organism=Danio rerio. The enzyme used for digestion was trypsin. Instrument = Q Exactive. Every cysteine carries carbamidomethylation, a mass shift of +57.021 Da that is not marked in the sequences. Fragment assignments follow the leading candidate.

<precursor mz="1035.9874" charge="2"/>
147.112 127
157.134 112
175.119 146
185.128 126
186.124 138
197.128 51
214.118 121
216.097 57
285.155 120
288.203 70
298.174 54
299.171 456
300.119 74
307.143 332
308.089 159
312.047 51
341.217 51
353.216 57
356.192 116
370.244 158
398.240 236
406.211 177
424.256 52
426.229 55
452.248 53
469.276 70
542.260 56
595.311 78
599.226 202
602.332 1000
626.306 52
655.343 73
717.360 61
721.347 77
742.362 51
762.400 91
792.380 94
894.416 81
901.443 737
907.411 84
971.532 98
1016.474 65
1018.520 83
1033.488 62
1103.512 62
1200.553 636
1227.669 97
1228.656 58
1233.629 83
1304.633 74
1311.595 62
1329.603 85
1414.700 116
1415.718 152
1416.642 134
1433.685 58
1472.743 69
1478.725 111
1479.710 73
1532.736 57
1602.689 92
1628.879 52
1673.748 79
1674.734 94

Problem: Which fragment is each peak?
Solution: 147.112 is y1, 157.134 is a2, 185.128 is b2, 186.124 is int(NV-CO), 197.128 is int(PV), 214.118 is int(NV), 285.155 is int(NVA), 299.171 is b3, 300.119 is int(PSD), 307.143 is y2, 370.244 is a4, 398.240 is b4, 406.211 is y3, 452.248 is b5-NH3, 469.276 is b5, 595.311 is int(PSDPVV), 599.226 is int(PSDPSD), 602.332 is y5, 655.343 is b7, 717.360 is y6, 901.443 is y8, 1016.474 is y9, 1103.512 is y10, 1200.553 is y11, 1311.595 is y12-H2O, 1329.603 is y12, 1416.642 is y13, 1602.689 is y15, 1673.748 is y16

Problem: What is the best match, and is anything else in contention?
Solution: AINVAGESEPSDPSDPVVCK
Assignment confidence: 99%
Also possible: none

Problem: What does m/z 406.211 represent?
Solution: m/z 406.211 represents y3, namely the last 3 residues (VCK), charge 1+.

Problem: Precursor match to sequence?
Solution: Theoretical m/z 1035.9861; mass error +1.3 ppm.

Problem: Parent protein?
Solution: Titin isoform X1 (ttn.1, A0AC58GHJ4), residues 8333 to 8352.